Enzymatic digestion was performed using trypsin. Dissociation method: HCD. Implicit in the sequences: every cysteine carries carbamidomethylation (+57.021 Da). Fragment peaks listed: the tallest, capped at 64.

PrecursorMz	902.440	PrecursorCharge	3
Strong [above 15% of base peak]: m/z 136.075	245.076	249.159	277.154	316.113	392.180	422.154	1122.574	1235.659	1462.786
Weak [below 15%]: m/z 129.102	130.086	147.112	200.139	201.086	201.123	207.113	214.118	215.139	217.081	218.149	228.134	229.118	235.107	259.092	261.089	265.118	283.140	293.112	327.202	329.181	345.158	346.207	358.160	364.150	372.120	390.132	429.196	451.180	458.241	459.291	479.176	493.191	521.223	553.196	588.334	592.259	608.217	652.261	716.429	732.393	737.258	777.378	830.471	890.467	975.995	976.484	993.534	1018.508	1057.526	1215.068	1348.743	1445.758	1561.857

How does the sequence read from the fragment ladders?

Precursor m/z 902.440, charge 3+, neutral mass 2704.298 Da.

Take water plus a proton (19.018) as the start and read the y series from the C-terminus:
y1 147.112: +128.094 = K
y2 218.149: +71.037 = A
y3 346.207: +128.058 = Q
y4 459.291: +113.084 = L/I
y5 588.334: +129.043 = E
y6 716.429: +128.095 = K
y7 830.471: +114.042 = N
y8 993.534: +163.063 = Y
y9 1122.574: +129.040 = E
y10 1235.659: +113.085 = L/I
y11 1348.743: +113.084 = L/I
y12 1462.786: +114.043 = N
y13 1561.857: +99.071 = V
What remains between the final y ion and the whole peptide (MH+)? 1143.45 = a gap that this step does not resolve

b ladder from the N-terminus, baseline proton = 1.007:
b2 277.154: +276.147 = perhaps L/I + Y (order unknown)
b3 392.180: +115.026 = D
b4 521.223: +129.043 = E
b5 592.259: +71.036 = A

The complement of y 1561.857 lies 552.20 from b 592.259: a gap that this step does not resolve

Putting the steps together: [276.147 Da]DEA[552.20 Da]VNLLEYNKELQAK. This is not a full sequence. Leu and Ile weigh the same, so both are written L.

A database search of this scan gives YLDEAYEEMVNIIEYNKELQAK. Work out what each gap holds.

276.147: YL, 276.147 by calculation
552.20: YEEM, 552.189 by calculation
The whole peptide comes to 2704.294 Da, against 2704.298 measured.

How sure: firm
Peak identities:
136.075  Imm-Y
249.159  a2
316.113  internal DEA
1235.659  y10
245.076  internal DE
277.154  b2
392.180  b3
1122.574  y9
1462.786  y12
422.154  internal YEE
293.112  internal YE
459.291  y4
993.534  y8
218.149  y2
1348.743  y11
830.471  y7
259.092  internal EE
129.102  y1-H2O
588.334  y5
479.176  internal DEAY
214.118  internal VN
364.150  internal EAY
200.139  y2-H2O
229.118  internal LD
390.132  internal EEM
346.207  y3
1561.857  y13
207.113  internal AY-CO
553.196  internal YEEM
265.118  internal YE-CO
1445.758  y12-NH3
716.429  y6
358.160  internal LDE
975.995  y16^2+
493.191  internal EAYE
201.123  y2-NH3
345.158  internal MVN
1057.526  y17^2+
228.134  internal NI
329.181  y3-NH3
429.196  internal LDEA
217.081  internal DE-CO
327.202  internal VNI
147.112  y1
235.107  internal AY
521.223  b4
592.259  b5
261.089  internal EM
372.120  internal EEM-H2O
458.241  internal MVNI
201.086  internal EA
1215.068  y20^2+
130.086  y1-NH3